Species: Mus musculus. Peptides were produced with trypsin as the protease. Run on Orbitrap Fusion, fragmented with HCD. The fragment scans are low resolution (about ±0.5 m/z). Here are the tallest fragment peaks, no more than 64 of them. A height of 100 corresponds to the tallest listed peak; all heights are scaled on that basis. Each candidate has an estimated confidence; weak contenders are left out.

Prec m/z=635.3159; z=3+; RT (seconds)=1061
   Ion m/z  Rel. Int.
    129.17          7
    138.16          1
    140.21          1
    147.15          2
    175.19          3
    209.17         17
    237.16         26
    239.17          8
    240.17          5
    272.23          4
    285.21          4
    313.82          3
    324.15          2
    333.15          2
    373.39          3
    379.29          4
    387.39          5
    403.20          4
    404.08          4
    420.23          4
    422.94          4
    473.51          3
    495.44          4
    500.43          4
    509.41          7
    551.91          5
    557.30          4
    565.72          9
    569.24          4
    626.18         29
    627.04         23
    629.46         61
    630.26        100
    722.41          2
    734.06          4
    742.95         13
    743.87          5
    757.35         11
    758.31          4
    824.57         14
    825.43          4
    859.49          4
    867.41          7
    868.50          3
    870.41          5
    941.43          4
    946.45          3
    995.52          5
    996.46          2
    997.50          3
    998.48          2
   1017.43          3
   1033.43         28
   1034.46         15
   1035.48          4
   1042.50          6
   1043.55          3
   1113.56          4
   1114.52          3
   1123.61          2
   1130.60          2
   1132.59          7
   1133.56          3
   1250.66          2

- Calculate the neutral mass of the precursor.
  The calculation (m/z − 1.00728) × 3 returns 1902.926 Da.

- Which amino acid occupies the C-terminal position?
  R (arginine).

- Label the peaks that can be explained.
  y1 +R at 175.19 | y4 +HQE at 569.24 | y4++ at 285.21 | y6 +MG at 757.35 | y6++ at 379.29 | y7 +I at 870.41 | y8 +A at 941.43 | y9 +T at 1042.50 | y10 +A at 1113.56 | y10++ at 557.30 | y11 +H at 1250.66 | y13++ +PH at 742.95 | y14++ +Y at 824.57 | b2++ +QK at 129.17 | b3 +Y at 420.23 | b2-H2O at 239.17 | b3-NH3 at 403.20 | b8-NH3 at 946.45 | b9-NH3 at 1017.43 | b10-H2O++ or b10-NH3++ at 565.72 | y5 or y11++ at 626.18 | parent-H2O+++ at 629.46 | y6 M+1 at 758.31 | y9 M+1 at 1043.55 | y10 M+1 at 1114.52

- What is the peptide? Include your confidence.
  #1 QKYPHHATAIMGHQER, probability 99%